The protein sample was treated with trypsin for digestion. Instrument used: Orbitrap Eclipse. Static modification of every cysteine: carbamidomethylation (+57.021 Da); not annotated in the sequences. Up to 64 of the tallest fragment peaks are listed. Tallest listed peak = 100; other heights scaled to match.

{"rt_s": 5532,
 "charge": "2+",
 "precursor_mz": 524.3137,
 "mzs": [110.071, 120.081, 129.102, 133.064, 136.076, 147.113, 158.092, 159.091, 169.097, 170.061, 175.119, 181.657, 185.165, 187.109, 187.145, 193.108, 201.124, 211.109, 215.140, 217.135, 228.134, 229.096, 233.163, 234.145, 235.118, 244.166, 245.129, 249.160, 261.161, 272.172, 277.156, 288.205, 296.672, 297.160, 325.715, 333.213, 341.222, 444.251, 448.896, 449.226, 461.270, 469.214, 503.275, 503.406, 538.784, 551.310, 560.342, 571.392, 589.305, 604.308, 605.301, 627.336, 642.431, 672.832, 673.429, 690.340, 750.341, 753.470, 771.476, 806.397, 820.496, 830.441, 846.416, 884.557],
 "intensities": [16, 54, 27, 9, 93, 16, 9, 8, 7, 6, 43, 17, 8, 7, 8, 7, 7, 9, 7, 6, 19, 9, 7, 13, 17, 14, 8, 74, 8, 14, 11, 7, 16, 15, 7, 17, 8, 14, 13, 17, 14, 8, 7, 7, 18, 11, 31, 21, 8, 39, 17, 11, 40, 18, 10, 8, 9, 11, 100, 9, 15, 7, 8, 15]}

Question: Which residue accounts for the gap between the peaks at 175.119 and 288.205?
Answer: Gap: 113.086 | Match: leucine or isoleucine (L/I) | Residue mass: 113.084

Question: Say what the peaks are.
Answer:
m/z 175.119: y1 +R
m/z 288.205: y2 +I
m/z 571.392: y5 +GIL
m/z 642.431: y6 +A
m/z 771.476: y7 +E
m/z 884.557: y8 +L
m/z 277.156: b2 +YL
m/z 158.092: y1-NH3
m/z 753.470: y7-H2O
m/z 249.160: a2
m/z 136.076: immonium Y

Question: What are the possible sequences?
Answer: YLEAGILIR (0.99)
Likely co-fragmented peptide: TKNNYEFLVQVSK, charge 3, m/z 523.95; its peaks: y1 147.113, y2 234.145, y3 333.213, y4 461.270, y5 560.342, y6 673.429, b6 750.341, y7 820.496